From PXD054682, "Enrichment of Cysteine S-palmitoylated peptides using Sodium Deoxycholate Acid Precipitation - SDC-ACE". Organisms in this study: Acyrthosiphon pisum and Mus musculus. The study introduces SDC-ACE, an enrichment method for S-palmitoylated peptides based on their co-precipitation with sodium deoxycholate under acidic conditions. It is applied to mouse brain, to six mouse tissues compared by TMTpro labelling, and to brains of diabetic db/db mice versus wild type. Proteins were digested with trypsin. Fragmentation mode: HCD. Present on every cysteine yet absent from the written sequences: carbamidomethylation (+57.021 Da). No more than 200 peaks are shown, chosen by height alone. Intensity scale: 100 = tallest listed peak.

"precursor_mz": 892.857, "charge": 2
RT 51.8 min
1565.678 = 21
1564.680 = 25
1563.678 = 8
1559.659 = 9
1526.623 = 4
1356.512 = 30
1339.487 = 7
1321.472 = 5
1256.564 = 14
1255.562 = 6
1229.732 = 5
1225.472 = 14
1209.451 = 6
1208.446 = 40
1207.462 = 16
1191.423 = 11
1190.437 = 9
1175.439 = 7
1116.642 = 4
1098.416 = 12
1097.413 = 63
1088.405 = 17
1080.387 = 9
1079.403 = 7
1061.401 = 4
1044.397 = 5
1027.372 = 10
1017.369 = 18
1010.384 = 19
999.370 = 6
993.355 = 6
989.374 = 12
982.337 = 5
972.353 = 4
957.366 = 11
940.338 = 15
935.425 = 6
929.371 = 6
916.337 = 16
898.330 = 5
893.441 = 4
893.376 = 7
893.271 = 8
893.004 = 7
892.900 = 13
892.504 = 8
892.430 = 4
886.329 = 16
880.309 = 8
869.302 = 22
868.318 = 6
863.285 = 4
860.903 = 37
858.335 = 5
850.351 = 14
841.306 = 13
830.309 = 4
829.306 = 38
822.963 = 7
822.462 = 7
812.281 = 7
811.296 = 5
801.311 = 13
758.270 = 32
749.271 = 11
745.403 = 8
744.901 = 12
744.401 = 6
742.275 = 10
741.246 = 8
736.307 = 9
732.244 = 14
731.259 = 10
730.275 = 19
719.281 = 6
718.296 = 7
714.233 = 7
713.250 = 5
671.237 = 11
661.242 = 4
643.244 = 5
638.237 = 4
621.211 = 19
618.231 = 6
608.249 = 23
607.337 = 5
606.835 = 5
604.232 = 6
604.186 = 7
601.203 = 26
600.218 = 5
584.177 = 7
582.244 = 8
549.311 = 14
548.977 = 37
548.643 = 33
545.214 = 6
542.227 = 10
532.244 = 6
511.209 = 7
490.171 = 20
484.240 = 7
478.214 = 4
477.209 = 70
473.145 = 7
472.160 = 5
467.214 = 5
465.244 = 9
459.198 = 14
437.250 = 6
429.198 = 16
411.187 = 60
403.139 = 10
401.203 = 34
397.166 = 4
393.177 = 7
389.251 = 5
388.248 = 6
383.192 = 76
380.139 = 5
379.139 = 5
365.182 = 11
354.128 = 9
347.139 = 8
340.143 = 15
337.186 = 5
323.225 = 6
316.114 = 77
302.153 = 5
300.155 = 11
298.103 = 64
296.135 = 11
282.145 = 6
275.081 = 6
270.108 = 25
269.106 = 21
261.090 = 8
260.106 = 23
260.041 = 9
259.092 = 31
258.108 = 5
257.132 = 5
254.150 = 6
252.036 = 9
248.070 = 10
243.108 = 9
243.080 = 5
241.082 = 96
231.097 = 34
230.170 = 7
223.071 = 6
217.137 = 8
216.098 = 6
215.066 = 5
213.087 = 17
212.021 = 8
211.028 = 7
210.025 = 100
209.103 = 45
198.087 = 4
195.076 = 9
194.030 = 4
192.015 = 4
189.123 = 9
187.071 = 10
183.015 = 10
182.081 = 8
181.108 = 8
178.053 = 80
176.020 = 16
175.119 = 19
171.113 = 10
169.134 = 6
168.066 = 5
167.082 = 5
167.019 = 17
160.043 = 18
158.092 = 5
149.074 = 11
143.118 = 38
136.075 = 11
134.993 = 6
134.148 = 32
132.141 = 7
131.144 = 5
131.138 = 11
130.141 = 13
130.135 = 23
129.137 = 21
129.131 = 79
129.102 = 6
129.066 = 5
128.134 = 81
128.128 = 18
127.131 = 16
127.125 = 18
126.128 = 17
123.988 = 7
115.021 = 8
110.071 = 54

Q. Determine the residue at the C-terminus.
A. Y, that is, tyrosine.

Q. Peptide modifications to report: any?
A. No, there is none to report.

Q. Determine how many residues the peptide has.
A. Its length is 15 residues.

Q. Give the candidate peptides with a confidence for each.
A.
1. EEGLMQSCNQMHASY [very strong, 99%]

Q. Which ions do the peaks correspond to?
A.
- 110.071: immonium H
- 136.075: immonium Y
- 182.081: y1
- 231.097: a2
- 241.082: b2-H2O
- 259.092: b2
- 282.145: EGL-H2O internal
- 296.135: HAS internal
- 298.103: b3-H2O
- 300.155: EGL internal
- 302.153: GLM internal
- 316.114: b3
- 340.143: MHA internal
- 347.139: MQS internal
- 397.166: QMH internal
- 401.203: a4
- 403.139: CNQ internal
- 411.187: b4-H2O
- 429.198: b4
- 459.198: y4-H2O
- 477.209: y4
- 478.214: y4 isotope
- 490.171: QSCN internal
- 511.209: NQMH internal
- 542.227: b5-H2O
- 604.232: y10-H2O^2
- 608.249: y5
- 718.296: y6-H2O
- 719.281: y6-NH3
- 736.307: y6
- 850.351: y7
- 993.355: y8-NH3
- 1010.384: y8
- 1079.403: y9-H2O
- 1080.387: y9-NH3
- 1097.413: y9
- 1098.416: y9 isotope
- 1207.462: y10-H2O
- 1208.446: y10-NH3
- 1209.451: y10-NH3 isotope
- 1225.472: y10
- 1339.487: y11-NH3
- 1356.512: y11
- 1526.623: y13